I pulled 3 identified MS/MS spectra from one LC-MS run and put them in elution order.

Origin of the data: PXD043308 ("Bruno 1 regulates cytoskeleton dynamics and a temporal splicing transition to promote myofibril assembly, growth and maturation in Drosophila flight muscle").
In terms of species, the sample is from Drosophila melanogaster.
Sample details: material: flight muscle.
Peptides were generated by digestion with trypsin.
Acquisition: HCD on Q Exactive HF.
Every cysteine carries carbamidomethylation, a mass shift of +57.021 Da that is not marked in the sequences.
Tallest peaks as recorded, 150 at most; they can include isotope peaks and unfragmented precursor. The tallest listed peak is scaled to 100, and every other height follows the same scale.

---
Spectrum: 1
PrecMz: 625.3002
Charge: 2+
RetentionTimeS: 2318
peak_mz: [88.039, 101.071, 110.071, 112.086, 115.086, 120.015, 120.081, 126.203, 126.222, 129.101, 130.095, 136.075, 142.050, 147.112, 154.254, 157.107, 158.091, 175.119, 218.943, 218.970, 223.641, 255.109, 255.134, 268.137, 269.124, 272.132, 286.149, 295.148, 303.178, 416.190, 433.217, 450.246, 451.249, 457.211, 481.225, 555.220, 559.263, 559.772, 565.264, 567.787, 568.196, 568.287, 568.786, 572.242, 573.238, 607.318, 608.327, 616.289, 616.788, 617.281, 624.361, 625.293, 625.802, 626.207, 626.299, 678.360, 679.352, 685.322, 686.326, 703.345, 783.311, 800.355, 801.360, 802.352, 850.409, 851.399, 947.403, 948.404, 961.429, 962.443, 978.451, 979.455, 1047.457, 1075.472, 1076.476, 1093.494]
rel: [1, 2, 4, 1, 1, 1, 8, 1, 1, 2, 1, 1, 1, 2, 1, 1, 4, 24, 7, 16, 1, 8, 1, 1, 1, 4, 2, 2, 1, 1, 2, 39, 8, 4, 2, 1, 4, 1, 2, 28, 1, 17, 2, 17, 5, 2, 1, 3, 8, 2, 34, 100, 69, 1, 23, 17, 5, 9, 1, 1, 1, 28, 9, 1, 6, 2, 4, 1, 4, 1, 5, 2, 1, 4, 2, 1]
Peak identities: 175.119 y1; 303.178 y2; 450.246 y3; 565.264 y4; 678.360 y5; 850.409 y7; 978.451 y8; 567.787 y9 2+; 272.132 b2; 457.211 b4; 572.242 b5; 685.322 b6; 800.355 b7; 947.403 b8; 1075.472 b9; 157.107 y1-H2O; 158.091 y1-NH3; 286.149 y2-NH3; 433.217 y3-NH3; 961.429 y8-NH3; 481.225 y8-NH3 2+; 559.263 y9-NH3 2+; 255.109 b2-NH3; 555.220 b5-NH3; 783.311 b7-NH3; 88.039 a1; 616.289 precursor-H2O 2+; 616.788 precursor-NH3 2+; 101.071 imm Q; 112.086 imm R-NH3; 120.081 imm F; 451.249 y3 isotope; 568.287 y9 2+ isotope; 568.786 y9 2+ 2nd isotope; 686.326 b6 isotope; 801.360 b7 isotope; 948.404 b8 isotope; 979.455 y8 isotope; 1076.476 b9 isotope
Leading candidate: DRQGDLDFQR (almost certain, 99%)
Modifications: none
Elemental formula: C51H80N18O19
Calculated mass: 1248.5847 Da
Taxon: Drosophila melanogaster

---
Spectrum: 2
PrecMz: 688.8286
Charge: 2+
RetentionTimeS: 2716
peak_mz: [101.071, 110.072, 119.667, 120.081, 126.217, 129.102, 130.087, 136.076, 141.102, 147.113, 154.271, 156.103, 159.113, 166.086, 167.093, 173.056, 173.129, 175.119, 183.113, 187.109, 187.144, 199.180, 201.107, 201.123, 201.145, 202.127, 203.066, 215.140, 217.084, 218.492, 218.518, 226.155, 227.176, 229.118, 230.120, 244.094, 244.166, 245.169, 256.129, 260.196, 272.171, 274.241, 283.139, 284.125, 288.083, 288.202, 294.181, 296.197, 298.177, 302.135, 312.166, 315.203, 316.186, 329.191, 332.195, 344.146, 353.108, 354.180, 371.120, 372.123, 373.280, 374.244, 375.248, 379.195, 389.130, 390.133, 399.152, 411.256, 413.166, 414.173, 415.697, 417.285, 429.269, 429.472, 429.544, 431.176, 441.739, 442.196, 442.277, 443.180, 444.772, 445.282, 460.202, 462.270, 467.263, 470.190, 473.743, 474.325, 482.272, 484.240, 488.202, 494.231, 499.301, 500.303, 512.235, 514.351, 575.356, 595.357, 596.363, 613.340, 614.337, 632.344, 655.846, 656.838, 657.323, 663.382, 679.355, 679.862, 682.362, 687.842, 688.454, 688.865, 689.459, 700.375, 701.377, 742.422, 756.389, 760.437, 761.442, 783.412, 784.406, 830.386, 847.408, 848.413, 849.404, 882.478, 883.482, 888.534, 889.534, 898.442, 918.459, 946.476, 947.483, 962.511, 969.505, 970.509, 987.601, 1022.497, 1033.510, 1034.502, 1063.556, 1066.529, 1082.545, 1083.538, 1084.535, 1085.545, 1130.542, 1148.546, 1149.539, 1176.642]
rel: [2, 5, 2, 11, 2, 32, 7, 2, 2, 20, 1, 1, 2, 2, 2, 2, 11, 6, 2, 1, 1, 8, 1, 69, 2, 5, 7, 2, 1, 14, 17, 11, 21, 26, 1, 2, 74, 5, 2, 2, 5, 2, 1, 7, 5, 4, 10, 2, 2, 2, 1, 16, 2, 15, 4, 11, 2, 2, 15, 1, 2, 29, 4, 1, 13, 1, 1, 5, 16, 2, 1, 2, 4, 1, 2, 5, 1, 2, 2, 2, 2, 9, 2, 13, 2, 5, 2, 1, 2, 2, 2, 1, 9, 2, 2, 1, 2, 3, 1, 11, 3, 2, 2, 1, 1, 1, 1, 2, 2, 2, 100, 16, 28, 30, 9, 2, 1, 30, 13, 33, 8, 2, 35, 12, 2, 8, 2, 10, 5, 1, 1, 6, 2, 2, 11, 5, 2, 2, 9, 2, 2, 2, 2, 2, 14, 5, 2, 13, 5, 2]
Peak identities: 175.119 y1; 272.171 y2; 329.191 y3; 442.277 y4; 499.301 y5; 613.340 y6; 700.375 y7; 847.408 y8; 946.476 y9; 473.743 y9 2+; 1033.510 y10; 1148.546 y11; 229.118 b2; 344.146 b3; 431.176 b4; 312.166 y3-NH3; 482.272 y5-NH3; 682.362 y7-H2O; 783.412 y8-CH4SO; 830.386 y8-NH3; 415.697 y8-NH3 2+; 882.478 y9-CH4SO; 969.505 y10-CH4SO; 1084.535 y11-CH4SO; 413.166 b4-H2O; 512.235 b5-H2O; 201.123 a2; 284.125 int. DSV-H2O; 302.135 int. DSV; 202.127 a2 isotope; 230.120 b2 isotope; 414.173 b4-H2O isotope; 500.303 y5 isotope; 701.377 y7 isotope; 848.413 y8 isotope; 883.482 y9-CH4SO isotope; 947.483 y9 isotope; 970.509 y10-CH4SO isotope; 1085.545 y11-CH4SO isotope
Leading candidate: DIDSVM[Oxidation]SNGLGPR (almost certain, 99%)
Modifications: oxidation on M6
Elemental formula: C55H93N17O22S
Calculated mass: 1375.6402 Da
Taxon: Drosophila melanogaster
Probable co-eluting peptide: DGDTVKPGQALFK, 2+, precursor 688.36. Ions: 147.113 y1; 173.056 b2; 288.083 b3; 294.181 y2; 389.130 b4; 488.202 b5; 663.382 y6; 760.437 y7; 888.534 y8; 987.601 y9; 1082.545 b11

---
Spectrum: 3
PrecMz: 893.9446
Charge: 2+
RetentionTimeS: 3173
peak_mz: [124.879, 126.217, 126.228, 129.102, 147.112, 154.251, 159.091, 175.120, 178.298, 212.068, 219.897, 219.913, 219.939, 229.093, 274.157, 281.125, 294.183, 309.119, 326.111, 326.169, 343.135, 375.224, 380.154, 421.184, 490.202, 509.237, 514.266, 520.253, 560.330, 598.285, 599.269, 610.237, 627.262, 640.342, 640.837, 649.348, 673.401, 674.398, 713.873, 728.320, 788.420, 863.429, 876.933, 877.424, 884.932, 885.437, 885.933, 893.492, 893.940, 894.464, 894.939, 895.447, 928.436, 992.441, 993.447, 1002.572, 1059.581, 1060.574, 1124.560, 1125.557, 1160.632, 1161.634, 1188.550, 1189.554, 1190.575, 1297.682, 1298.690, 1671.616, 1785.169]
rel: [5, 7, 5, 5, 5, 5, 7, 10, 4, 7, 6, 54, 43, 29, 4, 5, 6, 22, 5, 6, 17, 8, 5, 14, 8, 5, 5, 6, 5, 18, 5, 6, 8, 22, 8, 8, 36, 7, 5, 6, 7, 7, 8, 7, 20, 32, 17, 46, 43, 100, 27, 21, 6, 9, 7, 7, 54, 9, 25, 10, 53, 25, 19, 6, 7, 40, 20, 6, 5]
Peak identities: 175.120 y1; 673.401 y6; 788.420 y7; 1002.572 y9; 1059.581 y10; 1160.632 y11; 1297.682 y12; 649.348 y12 2+; 229.093 b2; 343.135 b3; 490.202 b4; 627.262 b5; 728.320 b6; 640.342 y12-H2O 2+; 713.873 y13-H2O 2+; 212.068 b2-NH3; 326.111 b3-NH3; 610.237 b5-NH3; 599.269 a5; 884.932 precursor-H2O 2+; 885.437 precursor-NH3 2+; 885.933 precursor-NH3 2+ isotope; 1161.634 y11 isotope; 1298.690 y12 isotope
Leading candidate: NNNFHTGTLDLGTLNR (almost certain, 99%)
Modifications: none
Elemental formula: C75H119N25O26
Calculated mass: 1785.8758 Da
Taxon: Drosophila melanogaster